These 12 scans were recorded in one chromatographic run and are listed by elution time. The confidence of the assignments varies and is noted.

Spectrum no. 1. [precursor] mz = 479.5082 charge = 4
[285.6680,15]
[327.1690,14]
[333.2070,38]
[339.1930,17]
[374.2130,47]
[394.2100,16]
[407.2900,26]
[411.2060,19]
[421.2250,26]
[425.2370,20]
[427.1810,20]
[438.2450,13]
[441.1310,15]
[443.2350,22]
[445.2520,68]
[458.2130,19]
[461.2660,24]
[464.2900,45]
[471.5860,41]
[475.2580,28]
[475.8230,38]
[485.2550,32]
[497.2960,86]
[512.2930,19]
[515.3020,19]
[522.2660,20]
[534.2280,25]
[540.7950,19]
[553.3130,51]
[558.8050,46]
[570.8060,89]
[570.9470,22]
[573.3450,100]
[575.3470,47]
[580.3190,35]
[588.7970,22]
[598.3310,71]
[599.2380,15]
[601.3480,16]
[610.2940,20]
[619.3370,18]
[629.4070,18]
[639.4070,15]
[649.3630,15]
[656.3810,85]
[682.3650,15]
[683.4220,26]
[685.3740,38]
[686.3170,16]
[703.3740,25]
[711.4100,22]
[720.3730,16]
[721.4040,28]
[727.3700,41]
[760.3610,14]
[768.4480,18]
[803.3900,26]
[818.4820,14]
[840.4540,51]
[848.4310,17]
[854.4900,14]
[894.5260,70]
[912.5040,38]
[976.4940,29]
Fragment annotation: 374.21 is y3; 445.25 is y4; 573.35 is y5; 720.37 is y6; 848.43 is y7; 976.49 is y8; 598.33 is b5; 711.41 is b6; 840.45 is b7; 656.38 is y6-CH4SO; 580.32 is b5-H2O; 461.27 is b8-H2O++; 727.37 is b12-NH3++; 683.42 is a6; 475.26 is parent-NH3++++
ID: RKPDTIEVQQM(ox)KAQAR, probability 99%
Modified residues: oxidation on M11 | Molecular formula: C79H139N27O26S | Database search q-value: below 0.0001 | Observed mass: 1914.004 Da | Stretches of unproven order: R1-T5, Q14-R16

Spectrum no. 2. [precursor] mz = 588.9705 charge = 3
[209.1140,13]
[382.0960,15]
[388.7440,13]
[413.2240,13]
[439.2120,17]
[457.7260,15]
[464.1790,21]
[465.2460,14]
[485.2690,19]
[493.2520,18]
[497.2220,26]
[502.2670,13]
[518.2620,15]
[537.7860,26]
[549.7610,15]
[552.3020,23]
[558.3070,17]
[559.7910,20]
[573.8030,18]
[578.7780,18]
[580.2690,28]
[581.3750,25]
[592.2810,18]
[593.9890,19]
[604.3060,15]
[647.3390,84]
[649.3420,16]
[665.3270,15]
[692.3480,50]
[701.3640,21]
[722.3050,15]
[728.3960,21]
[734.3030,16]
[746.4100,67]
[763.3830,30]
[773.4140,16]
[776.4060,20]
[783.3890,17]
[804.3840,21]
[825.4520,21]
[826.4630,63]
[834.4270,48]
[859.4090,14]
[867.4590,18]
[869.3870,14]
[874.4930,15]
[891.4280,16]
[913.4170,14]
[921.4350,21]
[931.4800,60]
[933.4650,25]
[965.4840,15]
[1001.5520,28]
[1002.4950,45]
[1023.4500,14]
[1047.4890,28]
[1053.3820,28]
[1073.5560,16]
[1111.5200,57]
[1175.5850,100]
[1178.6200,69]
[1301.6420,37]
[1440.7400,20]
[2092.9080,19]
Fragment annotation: 647.34 is y6; 746.41 is y7; 931.48 is y9; 1073.56 is y11; 1301.64 is y13; 692.35 is b7; 763.38 is b8; 834.43 is b9; 891.43 is b10; 559.79 is b12++; 1175.59 is b13; 728.40 is y7-H2O; 457.73 is y9-NH3++; 493.25 is y10-NH3++; 1002.50 is b11-NH3
ID: LGHGVNNAAGQVGKEADK, probability 90%
Modified residues: none | Molecular formula: C73H121N25O26 | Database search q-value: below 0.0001 | From protein: Suprabasin (SBSN, Q6UWP8) | Observed mass: 1763.890 Da | Stretches of unproven order: L1-V5, K14-K18

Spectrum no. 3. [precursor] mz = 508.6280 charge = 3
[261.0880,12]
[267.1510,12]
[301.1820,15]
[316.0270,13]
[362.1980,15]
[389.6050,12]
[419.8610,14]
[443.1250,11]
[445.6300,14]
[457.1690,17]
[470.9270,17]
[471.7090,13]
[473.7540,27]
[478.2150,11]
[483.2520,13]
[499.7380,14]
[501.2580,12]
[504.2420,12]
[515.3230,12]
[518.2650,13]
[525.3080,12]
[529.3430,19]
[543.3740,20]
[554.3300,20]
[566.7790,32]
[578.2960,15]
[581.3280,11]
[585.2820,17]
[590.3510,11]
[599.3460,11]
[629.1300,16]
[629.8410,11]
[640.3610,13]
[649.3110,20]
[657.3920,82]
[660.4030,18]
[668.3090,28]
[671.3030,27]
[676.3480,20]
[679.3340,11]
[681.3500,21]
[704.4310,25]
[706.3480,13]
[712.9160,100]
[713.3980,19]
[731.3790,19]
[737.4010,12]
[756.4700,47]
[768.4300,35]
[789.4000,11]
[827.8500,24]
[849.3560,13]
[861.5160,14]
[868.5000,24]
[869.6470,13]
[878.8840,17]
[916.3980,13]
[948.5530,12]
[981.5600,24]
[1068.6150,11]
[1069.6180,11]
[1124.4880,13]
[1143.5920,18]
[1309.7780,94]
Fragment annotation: 301.18 is y3; 657.39 is y6; 756.47 is y7; 981.56 is y9; 1068.62 is y10; 1309.78 is y12; 712.92 is y13++; 640.36 is b6; 768.43 is b7; 590.35 is y11-NH3++; 525.31 is b5-H2O; 483.25 is b9-NH3++; 1069.62 is y10 isotope
ID: VDLKSPQVDIKGPK, probability 99%
Modified residues: none | Molecular formula: C68H118N18O21 | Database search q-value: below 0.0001 | From protein: Protein AHNAK2 (AHNAK2, Q8IVF2) | Observed mass: 1522.862 Da | Stretches of unproven order: L3-K4, D9-K11, G12-K14

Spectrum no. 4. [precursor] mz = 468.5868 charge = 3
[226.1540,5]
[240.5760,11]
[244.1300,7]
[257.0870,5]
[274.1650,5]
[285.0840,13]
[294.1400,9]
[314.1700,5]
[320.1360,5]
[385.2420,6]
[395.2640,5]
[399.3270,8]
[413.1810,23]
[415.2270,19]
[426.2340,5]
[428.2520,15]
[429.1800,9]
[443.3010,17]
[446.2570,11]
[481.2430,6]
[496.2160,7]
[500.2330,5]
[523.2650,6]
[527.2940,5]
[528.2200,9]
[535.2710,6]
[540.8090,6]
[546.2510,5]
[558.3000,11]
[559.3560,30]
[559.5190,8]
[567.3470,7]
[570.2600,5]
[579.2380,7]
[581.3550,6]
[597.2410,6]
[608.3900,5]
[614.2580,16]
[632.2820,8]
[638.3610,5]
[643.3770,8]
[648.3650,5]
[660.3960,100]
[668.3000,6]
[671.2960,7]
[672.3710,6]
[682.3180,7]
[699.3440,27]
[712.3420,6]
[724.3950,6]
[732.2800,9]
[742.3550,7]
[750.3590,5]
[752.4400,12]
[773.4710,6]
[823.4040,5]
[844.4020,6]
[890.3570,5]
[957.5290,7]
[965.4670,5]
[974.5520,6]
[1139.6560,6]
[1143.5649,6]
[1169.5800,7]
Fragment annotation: 446.26 is y4; 559.36 is y5; 660.40 is y6; 773.47 is y7; 974.55 is y9; 428.25 is y4-H2O; 643.38 is y6-NH3; 957.53 is y9-NH3; 413.18 is b3-NH3; 614.26 is b5-NH3; 535.27 is b9-H2O++; 314.17 is int. LEA
ID: WDKNSLTLEAVK, probability 90%
Modified residues: none | Molecular formula: C63H102N16O20 | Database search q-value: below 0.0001 | From protein: Phosphopentomutase (PGM2, Q96G03) | Observed mass: 1402.739 Da | Stretches of unproven order: W1-K3, N4-S5, E9-K12

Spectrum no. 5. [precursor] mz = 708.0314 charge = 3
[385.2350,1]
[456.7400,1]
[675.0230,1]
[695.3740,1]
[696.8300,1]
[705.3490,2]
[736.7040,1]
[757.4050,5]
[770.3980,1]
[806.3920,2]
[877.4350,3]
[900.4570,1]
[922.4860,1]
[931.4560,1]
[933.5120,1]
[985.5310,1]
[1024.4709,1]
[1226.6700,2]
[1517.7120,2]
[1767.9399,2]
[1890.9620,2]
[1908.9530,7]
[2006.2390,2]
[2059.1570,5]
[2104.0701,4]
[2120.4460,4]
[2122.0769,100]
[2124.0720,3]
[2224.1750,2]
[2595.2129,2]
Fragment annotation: 705.35 is y6; 806.39 is y7; 877.44 is y8; 1024.47 is y9; 985.53 is b8; 2122.08 is parent
ID: TIEELRDKIM(ox)ATTIDNSR, probability 90%
Modified residues: oxidation on M10 | Molecular formula: C87H152N26O33S | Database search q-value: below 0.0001 | From protein: Keratin, type I cytoskeletal 15 (KRT15, P19012) | Observed mass: 2121.072 Da | Stretches of unproven order: T1-K8, T13-R18

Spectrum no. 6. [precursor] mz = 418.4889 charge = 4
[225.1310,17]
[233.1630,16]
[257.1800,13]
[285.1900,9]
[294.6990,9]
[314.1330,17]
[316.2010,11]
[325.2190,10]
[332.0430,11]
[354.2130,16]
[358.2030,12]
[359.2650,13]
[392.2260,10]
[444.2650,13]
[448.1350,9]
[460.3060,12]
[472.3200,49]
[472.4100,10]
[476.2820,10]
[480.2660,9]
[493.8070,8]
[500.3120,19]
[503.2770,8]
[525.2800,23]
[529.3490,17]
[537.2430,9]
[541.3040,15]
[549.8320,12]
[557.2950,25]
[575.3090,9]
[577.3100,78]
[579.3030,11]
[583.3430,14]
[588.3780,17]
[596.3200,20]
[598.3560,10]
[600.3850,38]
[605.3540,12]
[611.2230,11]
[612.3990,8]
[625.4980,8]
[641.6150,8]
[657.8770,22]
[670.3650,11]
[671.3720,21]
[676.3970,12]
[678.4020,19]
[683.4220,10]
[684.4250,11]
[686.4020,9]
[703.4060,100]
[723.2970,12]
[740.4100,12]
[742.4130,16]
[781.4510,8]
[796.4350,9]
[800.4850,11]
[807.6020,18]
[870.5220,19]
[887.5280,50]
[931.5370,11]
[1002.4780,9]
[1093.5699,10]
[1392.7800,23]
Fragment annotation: 588.38 is y5; 294.70 is y5++; 703.41 is y6; 887.53 is y8; 444.27 is y8++; 500.31 is y4-NH3; 1392.78 is y13-H2O; 233.16 is a2; 314.13 is int. PDT
ID: LFPDTPLALDANKKK, probability 60%
Observed mass: 1669.926 Da

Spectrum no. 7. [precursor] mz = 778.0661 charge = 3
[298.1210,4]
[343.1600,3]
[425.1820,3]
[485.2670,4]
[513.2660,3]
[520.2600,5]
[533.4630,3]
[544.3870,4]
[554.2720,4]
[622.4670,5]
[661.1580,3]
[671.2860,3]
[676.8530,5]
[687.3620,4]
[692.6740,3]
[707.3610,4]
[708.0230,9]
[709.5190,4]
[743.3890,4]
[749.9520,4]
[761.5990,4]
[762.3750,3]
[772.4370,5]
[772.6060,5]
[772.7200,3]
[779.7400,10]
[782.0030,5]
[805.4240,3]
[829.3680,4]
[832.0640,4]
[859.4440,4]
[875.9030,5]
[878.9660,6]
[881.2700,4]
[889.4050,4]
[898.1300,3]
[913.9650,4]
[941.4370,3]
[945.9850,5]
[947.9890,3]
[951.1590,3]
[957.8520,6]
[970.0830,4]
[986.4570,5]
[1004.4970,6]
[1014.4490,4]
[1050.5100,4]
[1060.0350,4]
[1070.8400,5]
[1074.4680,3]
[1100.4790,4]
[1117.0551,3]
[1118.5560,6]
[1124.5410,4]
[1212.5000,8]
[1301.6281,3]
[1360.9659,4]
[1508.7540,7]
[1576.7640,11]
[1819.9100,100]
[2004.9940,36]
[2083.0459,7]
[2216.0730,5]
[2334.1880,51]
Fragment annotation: 1508.75 is y13; 1819.91 is y16; 945.99 is y17++; 2004.99 is y18; 1117.06 is y20++; 513.27 is b5; 2216.07 is y20-NH3; 343.16 is int. DIN
ID: VDINAPDVGVQGPDWHLKM(ox)PK, probability 90%
Modified residues: oxidation on M19 | Molecular formula: C104H162N28O31S | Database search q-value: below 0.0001 | From protein: Neuroblast differentiation-associated protein AHNAK (AHNAK, Q09666) | Observed mass: 2331.176 Da | Stretches of unproven order: D2-I3, P6-V8, G9-K21

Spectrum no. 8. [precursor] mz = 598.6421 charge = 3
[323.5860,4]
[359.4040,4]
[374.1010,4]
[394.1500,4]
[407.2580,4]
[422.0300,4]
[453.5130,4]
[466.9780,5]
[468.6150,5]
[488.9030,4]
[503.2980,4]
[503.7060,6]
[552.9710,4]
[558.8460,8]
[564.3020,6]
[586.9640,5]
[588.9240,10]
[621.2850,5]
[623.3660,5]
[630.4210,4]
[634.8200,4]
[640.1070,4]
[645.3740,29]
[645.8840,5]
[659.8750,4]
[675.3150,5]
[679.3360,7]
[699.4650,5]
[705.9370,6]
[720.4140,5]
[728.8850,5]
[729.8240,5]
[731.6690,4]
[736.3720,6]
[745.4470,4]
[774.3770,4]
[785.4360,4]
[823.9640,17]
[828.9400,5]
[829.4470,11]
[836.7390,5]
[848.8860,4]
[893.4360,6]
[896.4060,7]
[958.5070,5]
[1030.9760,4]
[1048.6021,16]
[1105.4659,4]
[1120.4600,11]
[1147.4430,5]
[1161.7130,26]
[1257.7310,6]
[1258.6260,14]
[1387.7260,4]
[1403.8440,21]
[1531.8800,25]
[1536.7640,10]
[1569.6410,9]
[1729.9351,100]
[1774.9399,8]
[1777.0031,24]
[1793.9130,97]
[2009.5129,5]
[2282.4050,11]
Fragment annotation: 745.45 is y7; 1048.60 is y9; 1161.71 is y10; 645.37 is y11++; 1531.88 is y13; 823.96 is y14++; 374.10 is b3-H2O
ID: M(ox)DELQLFRGDTVLLK, probability 90%
Modified residues: oxidation on M1 | Molecular formula: C79H132N20O25S | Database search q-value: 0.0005 | From protein: Transitional endoplasmic reticulum ATPase (VCP, P55072) | Observed mass: 1792.904 Da | Stretches of unproven order: E3-L4, F7-R8, G9-K15

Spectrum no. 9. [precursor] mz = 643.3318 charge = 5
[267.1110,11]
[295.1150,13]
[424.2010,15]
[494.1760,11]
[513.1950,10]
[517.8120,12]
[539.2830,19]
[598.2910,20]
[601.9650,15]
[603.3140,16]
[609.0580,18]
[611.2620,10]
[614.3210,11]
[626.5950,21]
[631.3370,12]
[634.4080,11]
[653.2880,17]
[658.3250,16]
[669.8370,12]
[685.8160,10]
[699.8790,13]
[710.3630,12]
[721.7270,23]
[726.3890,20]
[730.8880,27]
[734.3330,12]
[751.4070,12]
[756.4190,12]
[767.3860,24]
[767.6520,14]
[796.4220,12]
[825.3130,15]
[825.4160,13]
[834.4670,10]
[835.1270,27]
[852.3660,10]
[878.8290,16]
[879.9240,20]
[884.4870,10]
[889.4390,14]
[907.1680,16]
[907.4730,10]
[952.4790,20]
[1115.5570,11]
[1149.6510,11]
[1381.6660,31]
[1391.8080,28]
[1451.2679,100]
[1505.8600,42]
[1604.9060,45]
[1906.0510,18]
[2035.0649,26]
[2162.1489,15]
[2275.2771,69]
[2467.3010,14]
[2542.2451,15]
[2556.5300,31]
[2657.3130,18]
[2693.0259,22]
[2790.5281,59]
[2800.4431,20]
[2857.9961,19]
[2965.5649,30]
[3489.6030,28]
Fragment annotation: 634.41 is y6; 517.81 is y9++; 1149.65 is y10; 1505.86 is y13; 1604.91 is y14; 884.49 is y15++; 2162.15 is y18; 2275.28 is y19; 835.13 is y21+++; 907.17 is y23+++; 2790.53 is y24; 295.12 is b2; 825.31 is b7; 1451.27 is y25-NH3++; 267.11 is a2
ID: FM(ox)QASEDLLKEHYVDLKDRPFFAGLVK, probability 90%
Modified residues: oxidation on M2 | Molecular formula: C148H226N36O42S | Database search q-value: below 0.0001 | Observed mass: 3211.623 Da | Stretches of unproven order: F1-M2, S5-E6, K10-H12, D15-K17, R19-F21, F22-K27

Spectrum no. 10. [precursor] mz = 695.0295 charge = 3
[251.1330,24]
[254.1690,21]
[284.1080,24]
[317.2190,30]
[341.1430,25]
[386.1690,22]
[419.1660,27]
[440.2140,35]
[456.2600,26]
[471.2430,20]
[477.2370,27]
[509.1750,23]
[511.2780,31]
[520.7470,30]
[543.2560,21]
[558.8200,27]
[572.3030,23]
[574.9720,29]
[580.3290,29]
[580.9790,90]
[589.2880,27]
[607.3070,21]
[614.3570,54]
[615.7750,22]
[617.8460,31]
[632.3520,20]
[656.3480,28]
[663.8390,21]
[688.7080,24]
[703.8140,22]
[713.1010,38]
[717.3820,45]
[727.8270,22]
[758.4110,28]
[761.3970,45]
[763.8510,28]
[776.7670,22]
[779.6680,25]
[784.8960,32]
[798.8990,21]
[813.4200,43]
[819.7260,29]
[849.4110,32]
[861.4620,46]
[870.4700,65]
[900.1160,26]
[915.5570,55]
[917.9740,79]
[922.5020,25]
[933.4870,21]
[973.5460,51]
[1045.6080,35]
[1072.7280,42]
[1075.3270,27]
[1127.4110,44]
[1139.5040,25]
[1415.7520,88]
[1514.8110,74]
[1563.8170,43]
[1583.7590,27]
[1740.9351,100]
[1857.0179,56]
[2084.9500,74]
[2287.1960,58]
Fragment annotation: 632.35 is y5; 761.40 is y6; 973.55 is y8; 1415.75 is y12; 1514.81 is y13; 870.47 is y15++; 614.36 is y5-H2O; 813.42 is y14-NH3++; 861.46 is y15-H2O++; 341.14 is int. DPQ; 440.21 is int. VDPQ; 471.24 is int. LVEE
ID: EVDPQVNWAALVEEKLDK, probability 90%
Modified residues: none | Molecular formula: C93H147N23O31 | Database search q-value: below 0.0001 | From protein: Periplakin (PPL, O60437) | Observed mass: 2082.067 Da | Stretches of unproven order: E1-D3, P4-Q5, N7-A10, L11-V12, E14-K18

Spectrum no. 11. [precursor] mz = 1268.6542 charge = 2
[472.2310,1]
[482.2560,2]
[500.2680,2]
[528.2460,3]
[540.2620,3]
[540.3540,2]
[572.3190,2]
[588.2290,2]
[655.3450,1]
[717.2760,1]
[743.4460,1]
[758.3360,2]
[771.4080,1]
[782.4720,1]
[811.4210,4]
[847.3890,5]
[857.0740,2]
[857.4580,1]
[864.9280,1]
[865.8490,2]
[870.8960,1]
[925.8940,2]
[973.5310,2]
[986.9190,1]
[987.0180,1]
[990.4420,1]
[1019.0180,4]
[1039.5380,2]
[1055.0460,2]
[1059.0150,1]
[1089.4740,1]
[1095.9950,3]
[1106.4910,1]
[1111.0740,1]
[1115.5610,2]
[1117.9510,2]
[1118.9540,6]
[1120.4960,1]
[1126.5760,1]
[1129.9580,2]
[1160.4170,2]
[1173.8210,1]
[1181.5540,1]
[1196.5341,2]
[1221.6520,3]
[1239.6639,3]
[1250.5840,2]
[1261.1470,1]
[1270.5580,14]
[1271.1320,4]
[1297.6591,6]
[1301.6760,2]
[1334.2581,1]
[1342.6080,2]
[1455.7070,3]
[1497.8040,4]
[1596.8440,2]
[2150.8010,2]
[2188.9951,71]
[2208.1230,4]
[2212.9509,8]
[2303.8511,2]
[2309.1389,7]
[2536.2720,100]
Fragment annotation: 1297.66 is y13; 1497.80 is y15; 1596.84 is y16; 1019.02 is y20++; 500.27 is b5; 811.42 is b8; 1039.54 is b10; 1126.58 is b11; 1239.66 is b12; 482.26 is b5-H2O; 1221.65 is b12-H2O
ID: VEVTAPDVEVSLPSVEVDVEAPGAK, probability 90%
Modified residues: none | Molecular formula: C111H182N26O41 | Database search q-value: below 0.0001 | From protein: Protein AHNAK2 (AHNAK2, Q8IVF2) | Observed mass: 2535.294 Da | Stretches of unproven order: V1-A5, P6-V8, P13-K25

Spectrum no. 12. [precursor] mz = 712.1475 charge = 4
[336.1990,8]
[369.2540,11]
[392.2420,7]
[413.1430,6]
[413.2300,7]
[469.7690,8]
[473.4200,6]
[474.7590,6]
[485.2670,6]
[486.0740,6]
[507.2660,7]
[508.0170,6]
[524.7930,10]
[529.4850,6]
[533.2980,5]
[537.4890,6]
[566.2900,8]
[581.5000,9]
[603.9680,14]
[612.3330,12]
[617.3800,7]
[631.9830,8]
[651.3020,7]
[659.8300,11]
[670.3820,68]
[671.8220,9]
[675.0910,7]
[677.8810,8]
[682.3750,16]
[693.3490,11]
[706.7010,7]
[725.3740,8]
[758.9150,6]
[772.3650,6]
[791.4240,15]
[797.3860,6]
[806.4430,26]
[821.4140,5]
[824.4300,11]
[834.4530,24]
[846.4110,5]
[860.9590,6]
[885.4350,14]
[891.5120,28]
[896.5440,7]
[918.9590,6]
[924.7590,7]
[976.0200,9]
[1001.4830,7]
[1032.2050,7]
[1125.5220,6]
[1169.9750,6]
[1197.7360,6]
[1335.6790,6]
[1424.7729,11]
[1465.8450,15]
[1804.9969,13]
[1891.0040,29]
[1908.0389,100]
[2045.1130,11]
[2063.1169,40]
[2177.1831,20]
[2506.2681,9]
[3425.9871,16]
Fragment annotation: 670.38 is y6; 392.24 is y7++; 896.54 is y8; 1465.85 is y13; 834.45 is y15++; 485.27 is b4; 533.30 is b9++; 2063.12 is b18; 1891.00 is y17-H2O; 693.35 is b6-H2O; 806.44 is b7-H2O; 524.79 is b9-NH3++; 2045.11 is b18-H2O
ID: EQKVPEILQLSDALRDNILPELGVR, probability 90%
Modified residues: none | Molecular formula: C125H213N35O40 | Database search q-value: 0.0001 | From protein: Cysteine--tRNA ligase, cytoplasmic (CARS1, P49589) | Observed mass: 2844.561 Da | Stretches of unproven order: E1-V4, P5-Q9, S11-D12, A13-N17, P20-R25

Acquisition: Derived from Homo sapiens. Sample conditions: material: esophageal biopsy. Digestion protease: trypsin. Mass spectrometer: timsTOF Pro 2.